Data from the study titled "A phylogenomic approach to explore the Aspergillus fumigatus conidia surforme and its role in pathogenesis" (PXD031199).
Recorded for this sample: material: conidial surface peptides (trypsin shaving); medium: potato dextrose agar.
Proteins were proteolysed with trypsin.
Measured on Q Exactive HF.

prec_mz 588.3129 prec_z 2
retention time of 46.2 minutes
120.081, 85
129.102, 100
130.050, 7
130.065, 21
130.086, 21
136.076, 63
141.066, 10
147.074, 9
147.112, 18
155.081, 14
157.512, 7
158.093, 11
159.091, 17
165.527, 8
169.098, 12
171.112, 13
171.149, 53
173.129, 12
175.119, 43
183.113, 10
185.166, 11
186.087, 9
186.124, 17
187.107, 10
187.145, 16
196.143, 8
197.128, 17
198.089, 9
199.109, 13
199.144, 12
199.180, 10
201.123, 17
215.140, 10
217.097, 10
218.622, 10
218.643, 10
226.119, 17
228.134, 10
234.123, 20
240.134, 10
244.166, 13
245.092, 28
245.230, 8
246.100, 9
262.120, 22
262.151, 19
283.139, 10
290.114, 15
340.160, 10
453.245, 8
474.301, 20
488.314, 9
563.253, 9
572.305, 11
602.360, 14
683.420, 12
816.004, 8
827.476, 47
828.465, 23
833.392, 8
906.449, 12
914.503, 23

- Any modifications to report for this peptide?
  No modification to report.

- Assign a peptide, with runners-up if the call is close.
  NFSPQNIISR
Est. probability: 99%
Runners-up: none

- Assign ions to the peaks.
  imm F 120.08; y(1)-NH3+ 158.09; y(1)+ 175.12; a(2)+ 234.12; b(2)-NH3+ 245.09; b(2)+ 262.12; y(2)+ 262.15; internal PQN 340.16; internal PQNI 453.25; y(4)+ 488.31; y(5)+ 602.36; y(7)+ 827.48; y(8)+ 914.50

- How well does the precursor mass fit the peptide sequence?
  Theoretical m/z 588.3120; mass error +1.5 ppm.